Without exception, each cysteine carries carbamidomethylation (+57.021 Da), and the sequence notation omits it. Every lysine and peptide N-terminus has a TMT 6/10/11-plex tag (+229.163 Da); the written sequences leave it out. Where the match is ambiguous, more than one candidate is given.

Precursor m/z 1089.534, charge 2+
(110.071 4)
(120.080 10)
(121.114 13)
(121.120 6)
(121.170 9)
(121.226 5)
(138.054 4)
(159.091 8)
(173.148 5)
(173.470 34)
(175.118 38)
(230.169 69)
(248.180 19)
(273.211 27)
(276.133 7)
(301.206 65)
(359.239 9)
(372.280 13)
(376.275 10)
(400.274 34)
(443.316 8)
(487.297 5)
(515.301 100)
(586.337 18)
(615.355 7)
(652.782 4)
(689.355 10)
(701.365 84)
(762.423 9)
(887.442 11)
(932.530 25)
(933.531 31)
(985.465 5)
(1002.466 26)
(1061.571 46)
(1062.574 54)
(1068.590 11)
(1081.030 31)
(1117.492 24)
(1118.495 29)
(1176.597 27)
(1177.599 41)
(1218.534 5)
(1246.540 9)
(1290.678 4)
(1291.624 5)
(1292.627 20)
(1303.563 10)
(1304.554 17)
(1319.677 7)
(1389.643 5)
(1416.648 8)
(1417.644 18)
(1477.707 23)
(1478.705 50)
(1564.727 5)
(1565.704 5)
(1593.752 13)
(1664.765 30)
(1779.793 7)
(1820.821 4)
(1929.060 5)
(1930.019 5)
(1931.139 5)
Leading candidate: AVDADWDDEGIFQQALR
Confidence in the match: 99%
Elemental formula: C93[13C]4H145N24[15N]O32
Cleavages seen: 15 of 16
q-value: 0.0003
From protein: t-SNARE coiled-coil homology domain-containing protein (CTHT_0062890, G0SE89)
Location: 219-235
Protein's organism: Chaetomium thermophilum
Assigned peaks: 120.08: immonium F, 159.09: immonium W, 175.12: y1, 230.17: tag ion, 273.21: a1, 276.13: FQ internal, 301.21: b1, 359.24: y3, 372.28: a2, 400.27: b2, 487.30: y4, 515.30: b3, 586.34: b4, 615.36: y5, 701.37: b5, 762.42: y6, 887.44: b6, 932.53: y8, 1002.47: b7, 1061.57: y9, 1062.57: y9+i, 1081.03: parent-NH3^2, 1117.49: b8, 1118.50: b8+i, 1176.60: y10, 1246.54: b9, 1291.62: y11, 1303.56: b10, 1416.65: b11, 1477.71: y12

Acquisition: Biological source: Thermochaetoides thermophila. Sample details: strain: CGMCC 3.17990; material: mycelium; medium: CCM medium; time: 3 days growth; temperature: 30, 50 and 55 °C mixed in one TMT set; fraction: 6. The protease used was trypsin. Note that the data were acquired on Q Exactive Plus with HCD fragmentation.